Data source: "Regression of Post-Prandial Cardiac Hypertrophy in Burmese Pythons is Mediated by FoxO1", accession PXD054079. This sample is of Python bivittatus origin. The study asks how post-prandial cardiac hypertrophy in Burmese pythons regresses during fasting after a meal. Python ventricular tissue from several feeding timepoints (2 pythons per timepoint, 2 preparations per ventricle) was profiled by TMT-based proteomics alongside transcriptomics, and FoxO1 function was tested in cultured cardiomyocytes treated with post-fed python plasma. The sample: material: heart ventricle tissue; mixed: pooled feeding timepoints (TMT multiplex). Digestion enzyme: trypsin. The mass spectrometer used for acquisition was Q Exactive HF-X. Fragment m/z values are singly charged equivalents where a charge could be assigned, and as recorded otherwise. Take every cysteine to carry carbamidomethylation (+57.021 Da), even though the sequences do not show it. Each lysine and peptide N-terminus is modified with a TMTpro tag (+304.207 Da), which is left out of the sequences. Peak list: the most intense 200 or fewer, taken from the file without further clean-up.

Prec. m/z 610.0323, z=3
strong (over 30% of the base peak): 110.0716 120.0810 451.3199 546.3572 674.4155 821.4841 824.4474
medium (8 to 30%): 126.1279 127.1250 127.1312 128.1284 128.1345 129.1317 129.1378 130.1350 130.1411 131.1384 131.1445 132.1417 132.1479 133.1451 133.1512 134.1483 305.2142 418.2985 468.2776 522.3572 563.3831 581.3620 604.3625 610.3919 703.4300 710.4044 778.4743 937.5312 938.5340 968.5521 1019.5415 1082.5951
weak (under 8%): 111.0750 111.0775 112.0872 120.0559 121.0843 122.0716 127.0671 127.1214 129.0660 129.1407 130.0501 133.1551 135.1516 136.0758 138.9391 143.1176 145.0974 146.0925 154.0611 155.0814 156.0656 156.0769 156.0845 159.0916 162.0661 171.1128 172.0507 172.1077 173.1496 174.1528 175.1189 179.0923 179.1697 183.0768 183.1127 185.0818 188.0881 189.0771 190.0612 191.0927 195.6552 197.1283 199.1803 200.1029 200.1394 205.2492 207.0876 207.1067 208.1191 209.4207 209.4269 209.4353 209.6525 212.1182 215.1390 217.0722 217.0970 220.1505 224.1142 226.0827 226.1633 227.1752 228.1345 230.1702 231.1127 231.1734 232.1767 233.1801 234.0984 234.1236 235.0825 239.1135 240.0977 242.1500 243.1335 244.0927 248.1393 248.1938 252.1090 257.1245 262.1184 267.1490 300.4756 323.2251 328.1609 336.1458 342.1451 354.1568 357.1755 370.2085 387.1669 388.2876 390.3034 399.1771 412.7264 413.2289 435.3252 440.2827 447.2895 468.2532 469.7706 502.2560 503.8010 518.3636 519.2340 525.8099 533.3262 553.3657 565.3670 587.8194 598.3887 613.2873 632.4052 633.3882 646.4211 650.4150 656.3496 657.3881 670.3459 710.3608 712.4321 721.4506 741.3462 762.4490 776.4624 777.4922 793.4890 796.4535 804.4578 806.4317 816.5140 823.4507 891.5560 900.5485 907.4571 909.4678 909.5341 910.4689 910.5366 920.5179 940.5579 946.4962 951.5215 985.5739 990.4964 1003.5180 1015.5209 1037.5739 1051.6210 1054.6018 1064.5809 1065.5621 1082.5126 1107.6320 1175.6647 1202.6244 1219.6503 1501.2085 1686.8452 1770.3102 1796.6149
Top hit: YLENILGAQAK - 99%
Elemental formula: C71[13C]14H140N16[15N]4O23
Calculated mass: 1827.0751 Da
Precursor error: -0.0 ppm
Share of listed intensity explained: 50%
Backbone bonds with an ion: 10 of 10
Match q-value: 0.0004
Organism: Python bivittatus
Precursor neutral mass: 1827.075 Da
Fragment assignments: 126.13: reporter | 127.12: reporter | 127.13: reporter | 127.13: reporter | 128.13: reporter | 128.13: reporter | 129.13: reporter | 129.14: reporter | 129.14: reporter | 130.14: reporter | 130.14: reporter | 131.14: reporter | 131.14: reporter | 132.14: reporter | 132.15: reporter | 133.15: reporter | 133.15: reporter | 133.16: reporter | 134.15: reporter | 135.15: reporter | 136.08: imm(Y) | 226.16: y1 2+ | 242.15: LGA internal | 257.12: GAQ internal | 305.21: whole tag | 328.16: GAQA internal | 357.18: LEN internal | 370.21: LGAQ internal | 440.28: a1 | 451.32: y1 | 468.28: b1 | 522.36: y2 | 553.37: a2 | 581.36: b2 | 604.36: p-NH3 3+ | 632.41: y3-H2O | 633.39: y3-NH3 | 650.42: y3 | 710.40: b3 | 721.45: y4 | 778.47: y5 | 796.45: a4 | 806.43: b4-H2O | 824.45: b4 | 891.56: y6 | 909.53: a5 | 937.53: b5 | 1107.63: b7